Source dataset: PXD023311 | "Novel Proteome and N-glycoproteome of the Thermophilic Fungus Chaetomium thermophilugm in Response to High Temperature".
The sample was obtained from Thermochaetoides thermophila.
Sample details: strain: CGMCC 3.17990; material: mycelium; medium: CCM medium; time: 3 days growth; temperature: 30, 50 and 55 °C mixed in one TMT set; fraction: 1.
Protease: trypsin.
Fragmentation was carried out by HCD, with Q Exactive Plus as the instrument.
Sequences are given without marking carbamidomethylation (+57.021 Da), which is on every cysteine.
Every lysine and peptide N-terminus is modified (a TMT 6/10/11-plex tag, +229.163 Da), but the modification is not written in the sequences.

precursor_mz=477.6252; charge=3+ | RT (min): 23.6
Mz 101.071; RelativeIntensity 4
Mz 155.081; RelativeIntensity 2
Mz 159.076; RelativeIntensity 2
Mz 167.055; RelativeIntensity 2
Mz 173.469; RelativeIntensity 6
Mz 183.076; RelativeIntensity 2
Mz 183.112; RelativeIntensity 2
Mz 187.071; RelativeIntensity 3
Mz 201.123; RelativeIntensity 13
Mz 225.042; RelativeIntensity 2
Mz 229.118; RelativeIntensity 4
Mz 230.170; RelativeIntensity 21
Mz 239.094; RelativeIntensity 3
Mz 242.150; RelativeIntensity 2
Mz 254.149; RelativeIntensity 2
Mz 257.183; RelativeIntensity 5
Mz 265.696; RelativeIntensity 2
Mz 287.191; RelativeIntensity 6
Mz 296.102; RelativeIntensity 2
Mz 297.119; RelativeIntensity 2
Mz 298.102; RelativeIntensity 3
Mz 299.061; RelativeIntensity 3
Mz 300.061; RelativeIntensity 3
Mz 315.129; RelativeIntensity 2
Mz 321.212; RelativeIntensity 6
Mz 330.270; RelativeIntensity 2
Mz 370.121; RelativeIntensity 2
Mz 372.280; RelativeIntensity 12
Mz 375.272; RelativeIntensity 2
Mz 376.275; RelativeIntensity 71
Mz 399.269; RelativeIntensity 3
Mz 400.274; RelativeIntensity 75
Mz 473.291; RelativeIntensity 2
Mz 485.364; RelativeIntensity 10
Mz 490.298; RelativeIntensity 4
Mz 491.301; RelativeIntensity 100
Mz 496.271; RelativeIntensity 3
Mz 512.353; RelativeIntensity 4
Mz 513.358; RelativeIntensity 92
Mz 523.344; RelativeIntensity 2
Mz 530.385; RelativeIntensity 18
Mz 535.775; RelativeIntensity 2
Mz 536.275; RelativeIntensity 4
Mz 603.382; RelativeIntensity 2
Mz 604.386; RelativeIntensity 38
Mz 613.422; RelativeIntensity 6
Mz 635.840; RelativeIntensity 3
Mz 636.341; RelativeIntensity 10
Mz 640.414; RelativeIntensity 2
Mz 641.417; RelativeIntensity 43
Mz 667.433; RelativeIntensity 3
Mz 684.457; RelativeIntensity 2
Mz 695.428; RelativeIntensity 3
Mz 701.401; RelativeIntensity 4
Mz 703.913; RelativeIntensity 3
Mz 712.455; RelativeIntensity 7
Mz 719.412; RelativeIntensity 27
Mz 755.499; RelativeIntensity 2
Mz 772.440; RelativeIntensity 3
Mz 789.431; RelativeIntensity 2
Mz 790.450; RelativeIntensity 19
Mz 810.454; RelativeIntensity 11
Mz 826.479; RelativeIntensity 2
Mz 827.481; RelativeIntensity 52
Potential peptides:
  GLLQADLDK (99%)
Molecular formula: C58[13C]8H113N13[15N]2O19
Mass error: -0.6 ppm
Bonds covered: 8 of 8
Source protein: Isochorismatase-like domain-containing protein (CTHT_0024050, G0S546)
Taxon: Chaetomium thermophilum
Fragment annotation: y2 at 491.30, b3 at 513.36, b2 at 400.27, y1 at 376.28, b6 at 827.48, b4 at 641.42, y3 at 604.39, y4 at 719.41, tag ion at 230.17, y5 at 790.45, DL-CO internal at 201.12, a2 at 372.28, b6-NH3 at 810.45, a3 at 485.36, b5 at 712.46, b1 at 287.19, a4 at 613.42, DL internal at 229.12, y4-H2O at 701.40, imm Q at 101.07, y5-H2O at 772.44, AD internal at 187.07, b5-NH3 at 695.43, LQ internal at 242.15, y2-H2O at 473.29, a5 at 684.46, QAD internal at 315.13, AD-CO internal at 159.08